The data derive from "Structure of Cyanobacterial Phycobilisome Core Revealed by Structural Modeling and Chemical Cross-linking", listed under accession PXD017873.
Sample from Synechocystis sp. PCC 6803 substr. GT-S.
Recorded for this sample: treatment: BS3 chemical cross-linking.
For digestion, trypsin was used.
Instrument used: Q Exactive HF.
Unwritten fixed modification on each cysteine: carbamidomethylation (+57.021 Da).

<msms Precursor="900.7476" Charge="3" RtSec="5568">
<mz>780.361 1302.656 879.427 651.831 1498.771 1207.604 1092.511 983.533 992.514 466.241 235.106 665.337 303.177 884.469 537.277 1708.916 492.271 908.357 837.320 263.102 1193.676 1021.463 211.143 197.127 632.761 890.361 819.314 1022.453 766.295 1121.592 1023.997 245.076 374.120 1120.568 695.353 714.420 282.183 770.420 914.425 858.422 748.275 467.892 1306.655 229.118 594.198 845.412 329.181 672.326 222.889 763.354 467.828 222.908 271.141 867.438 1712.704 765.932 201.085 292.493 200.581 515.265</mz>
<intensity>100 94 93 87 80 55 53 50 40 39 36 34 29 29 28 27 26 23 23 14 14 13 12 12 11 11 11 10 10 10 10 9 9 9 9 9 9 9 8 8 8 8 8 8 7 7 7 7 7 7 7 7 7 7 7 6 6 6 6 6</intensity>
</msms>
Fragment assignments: 229.118: ID internal, 235.106: a2, 245.076: DE internal, 263.102: b2, 303.177: y2, 329.181: SQL internal, 374.120: DEE internal, 466.241: y3, 537.277: y4, 594.198: b5, 665.337: y5, 748.275: b7-H2O, 766.295: b7, 780.361: y6, 819.314: b8-H2O, 837.320: b8, 879.427: y7, 890.361: b9-H2O, 908.357: b9, 992.514: y8, 1120.568: y9, 1207.604: y10, 1306.655: y11
Leading candidate: DFSDETAAAIDEEVSQLVDQAYQR (confidence 99%)
PTMs: none
Molecular formula: C114H174N30O46
Explained intensity: 47%
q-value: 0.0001
Protein's organism: Synechocystis sp.
Precursor neutral mass: 2699.221 Da
Order taken from the database: D1-F2, S3-E5, T6-A7, I10-E13, Q23-R24